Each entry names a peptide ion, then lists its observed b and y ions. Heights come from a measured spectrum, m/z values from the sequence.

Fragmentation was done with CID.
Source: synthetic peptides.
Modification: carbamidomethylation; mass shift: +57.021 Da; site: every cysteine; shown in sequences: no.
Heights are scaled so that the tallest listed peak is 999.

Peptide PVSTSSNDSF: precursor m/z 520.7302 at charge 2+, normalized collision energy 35
166.086/410 y1
197.128/20 b2
253.118/200 y2
284.160/80 b3
368.145/70 y3
385.208/70 b4
472.240/240 b5
482.188/140 y4
559.272/260 b6
569.220/120 y5
656.252/110 y6
673.315/100 b7
757.300/70 y7
788.342/310 b8
844.332/10 y8
875.374/999 b9

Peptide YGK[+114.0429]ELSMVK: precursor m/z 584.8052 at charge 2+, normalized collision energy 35
221.092/40 b2
232.631/20 y4²⁺
246.181/160 y2
353.182/10 b5²⁺
353.694/50 y6²⁺
377.222/180 y3
462.218/30 b7²⁺
463.230/789 b3
464.254/909 y4
474.763/999 y7²⁺
503.273/450 y8²⁺
511.752/70 b8²⁺
577.338/460 y5
592.273/110 b4
705.357/430 b5
706.380/989 y6
792.389/160 b6
923.429/250 b7
948.518/180 y7
1005.540/230 y8
1022.498/609 b8

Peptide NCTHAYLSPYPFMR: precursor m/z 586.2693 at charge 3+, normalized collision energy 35
275.081/100 b2
357.176/30 y5²⁺
374.148/40 b6²⁺
376.129/20 b3
405.702/999 y6²⁺
430.690/100 b7²⁺
449.218/220 y7²⁺
453.228/30 y3
474.206/559 b8²⁺
505.760/40 y8²⁺
522.732/160 b9²⁺
550.281/629 y4
604.264/230 b10²⁺
652.790/20 b11²⁺
713.344/110 y5
741.864/90 y12²⁺
747.288/90 b6
791.844/10 b13²⁺
810.397/619 y6
821.879/20 y13²⁺
860.372/190 b7
897.429/130 y7
947.404/390 b8
1010.513/10 y8
1207.520/20 b10